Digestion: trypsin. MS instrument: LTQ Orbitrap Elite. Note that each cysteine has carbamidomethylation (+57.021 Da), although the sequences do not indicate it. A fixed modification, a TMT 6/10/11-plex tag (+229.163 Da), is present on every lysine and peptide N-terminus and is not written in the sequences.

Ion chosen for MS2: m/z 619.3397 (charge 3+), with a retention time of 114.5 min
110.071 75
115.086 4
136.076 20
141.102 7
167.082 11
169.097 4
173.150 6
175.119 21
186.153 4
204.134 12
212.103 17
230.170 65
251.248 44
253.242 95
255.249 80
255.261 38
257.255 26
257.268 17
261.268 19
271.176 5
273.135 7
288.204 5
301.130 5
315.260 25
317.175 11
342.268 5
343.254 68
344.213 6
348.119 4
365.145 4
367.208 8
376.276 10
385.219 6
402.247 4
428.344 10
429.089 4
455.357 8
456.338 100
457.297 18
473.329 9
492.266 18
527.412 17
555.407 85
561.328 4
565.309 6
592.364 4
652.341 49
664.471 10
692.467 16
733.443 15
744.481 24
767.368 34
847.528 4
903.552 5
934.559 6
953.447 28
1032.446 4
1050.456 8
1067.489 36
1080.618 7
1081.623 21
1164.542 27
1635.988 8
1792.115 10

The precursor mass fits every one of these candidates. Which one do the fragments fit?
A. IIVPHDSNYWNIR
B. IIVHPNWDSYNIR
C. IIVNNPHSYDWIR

Pick B, IIVHPNWDSYNIR.

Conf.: very strong, 99%
Peaks accounted for: 110.071 -> imm. H, 136.076 -> imm. Y, 175.119 -> y1, 212.103 -> internal-PN, 230.170 -> cleaved tag, 271.176 -> y2-NH3, 273.135 -> internal-NW-CO, 288.204 -> y2, 301.130 -> internal-NW, 315.260 -> a1, 343.254 -> b1, 365.145 -> internal-SYN, 385.219 -> y3-NH3, 402.247 -> y3, 428.344 -> a2, 456.338 -> b2, 527.412 -> a3, 555.407 -> b3, 565.309 -> y4, 652.341 -> y5, 664.471 -> a4, 692.467 -> b4, 767.368 -> y6, 953.447 -> y7, 1050.456 -> y8-NH3, 1067.489 -> y8, 1164.542 -> y9